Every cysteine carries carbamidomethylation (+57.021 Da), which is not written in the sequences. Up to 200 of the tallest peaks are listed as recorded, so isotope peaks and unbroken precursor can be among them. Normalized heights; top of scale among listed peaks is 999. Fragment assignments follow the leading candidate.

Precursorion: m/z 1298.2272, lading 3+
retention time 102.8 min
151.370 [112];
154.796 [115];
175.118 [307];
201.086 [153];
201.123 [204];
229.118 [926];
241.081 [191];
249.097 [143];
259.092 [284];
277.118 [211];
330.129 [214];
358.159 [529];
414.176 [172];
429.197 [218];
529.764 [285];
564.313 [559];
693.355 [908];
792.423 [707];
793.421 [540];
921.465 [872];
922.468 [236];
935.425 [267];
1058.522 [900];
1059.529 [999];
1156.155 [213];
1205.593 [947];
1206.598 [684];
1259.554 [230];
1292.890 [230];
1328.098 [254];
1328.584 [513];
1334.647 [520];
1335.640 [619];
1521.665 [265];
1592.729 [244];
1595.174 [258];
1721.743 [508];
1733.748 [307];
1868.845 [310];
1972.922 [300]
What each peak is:
y1 175.118
y4 564.313
y5 693.355
y6 792.423
y7 921.465
y8 1058.522
y8++ 529.764
y9 1205.593
y12 1592.729
y14 1868.845
b2 229.118
b3 358.159
b4 429.197
a2 201.123
internal EA 201.086
internal EE-H2O 241.081
internal EE 259.092
internal FE 277.118
internal EEA 330.129
internal EFH 414.176
y6 isotope 793.421
y7 isotope 922.468
y8 isotope 1059.529
y9 isotope 1206.598
Likeliest peptide: VEEAFEEEEFHEVQEYFEEEEFHEVEEFIR
Estimated confidence: fairly confident
Formula: C176H238N38O63
Calculated monoisotopic mass: 3891.6588 Da
Share of listed intensity explained: 70%
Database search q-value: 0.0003
Species: Mus musculus
Measured neutral mass: 3891.660 Da
Residues the ladder does not order: V1-E2, F5-Y16, F17-E18, E27-I29

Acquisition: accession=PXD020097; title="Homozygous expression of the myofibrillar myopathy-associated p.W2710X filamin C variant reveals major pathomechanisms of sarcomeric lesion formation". The sample material stems from Mus musculus. Recorded for this sample: material: soleus muscle fiber sarcoplasm, laser-microdissected; extract: tryptic digest. Digestion was done with trypsin. Instrument of acquisition: Q Exactive.